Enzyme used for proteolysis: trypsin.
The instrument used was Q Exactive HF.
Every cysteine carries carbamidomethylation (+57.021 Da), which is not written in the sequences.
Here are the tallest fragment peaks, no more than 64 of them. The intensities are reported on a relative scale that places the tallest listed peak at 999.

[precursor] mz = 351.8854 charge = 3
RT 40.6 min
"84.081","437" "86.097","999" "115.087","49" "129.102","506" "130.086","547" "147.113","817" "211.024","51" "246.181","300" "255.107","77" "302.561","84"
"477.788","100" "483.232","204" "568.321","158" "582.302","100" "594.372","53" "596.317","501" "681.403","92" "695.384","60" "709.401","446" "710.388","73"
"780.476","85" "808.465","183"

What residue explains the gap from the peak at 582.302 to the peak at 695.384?
Observed difference: 113.082. Matching residue: leucine or isoleucine (L/I). Residue mass: 113.084.

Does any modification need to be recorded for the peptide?
No, none to report.

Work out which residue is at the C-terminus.
K, that is, lysine.

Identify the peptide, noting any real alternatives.
VDRPNLLVK (99%)

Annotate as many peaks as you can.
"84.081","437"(imm(K-NH3)) "86.097","999"(imm(L/I)) "115.087","49"(unassigned) "129.102","506"(y1-H2O) "130.086","547"(y1-NH3) "147.113","817"(y1) "211.024","51"(unassigned) "246.181","300"(y2) "255.107","77"(unassigned) "302.561","84"(unassigned)
"477.788","100"(y8 2+) "483.232","204"(DRPN internal) "568.321","158"(unassigned) "582.302","100"(b5) "594.372","53"(unassigned) "596.317","501"(unassigned) "681.403","92"(unassigned) "695.384","60"(b6) "709.401","446"(unassigned) "710.388","73"(unassigned)
"780.476","85"(a7) "808.465","183"(b7)